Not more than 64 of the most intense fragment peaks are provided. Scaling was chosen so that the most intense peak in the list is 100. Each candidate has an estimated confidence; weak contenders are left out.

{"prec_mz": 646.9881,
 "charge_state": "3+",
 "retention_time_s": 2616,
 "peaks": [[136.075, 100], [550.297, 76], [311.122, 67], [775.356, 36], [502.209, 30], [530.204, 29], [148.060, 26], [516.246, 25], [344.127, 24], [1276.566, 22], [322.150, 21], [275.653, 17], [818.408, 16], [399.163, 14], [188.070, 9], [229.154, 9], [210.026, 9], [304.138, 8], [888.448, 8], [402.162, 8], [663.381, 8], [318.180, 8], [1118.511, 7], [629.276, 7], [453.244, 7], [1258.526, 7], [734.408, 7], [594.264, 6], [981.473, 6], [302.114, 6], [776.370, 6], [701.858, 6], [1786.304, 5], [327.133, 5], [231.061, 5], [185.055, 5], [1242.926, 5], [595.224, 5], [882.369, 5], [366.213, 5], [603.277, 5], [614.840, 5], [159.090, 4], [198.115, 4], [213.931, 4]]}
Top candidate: KADEPSFIDDSAIPSHPL
Confidence: firm, 99%
Chemical formula: C86H131N21O30
Share of listed intensity explained: 35%
Cleavages seen: 9 of 17
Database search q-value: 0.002
Measured neutral mass: 1937.942 Da
Order not shown by the fragments: K1-F7, P17-L18
Fragment annotation: 229.154 -> y_2 | 275.653 -> y_5^2+ | 304.138 -> int PSH-H2O | 322.150 -> int PSH | 366.213 -> y_3 | 453.244 -> y_4 | 550.297 -> y_5 | 594.264 -> b_11-H2O^2+ | 603.277 -> b_11^2+ | 663.381 -> y_6 | 734.408 -> y_7 | 775.356 -> b_7 | 888.448 -> b_8 | 1118.511 -> b_10 | 1276.566 -> b_12

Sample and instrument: Experimental condition: organism: Tityus metuendus; material: crude soluble venom; extract: multi-enzymatic limited digestion (trypsin, Glu-C, chymotrypsin); method: nanoLC-MS/MS, Q Exactive Plus, positive mode, DDA Top12. Fragmentation = HCD.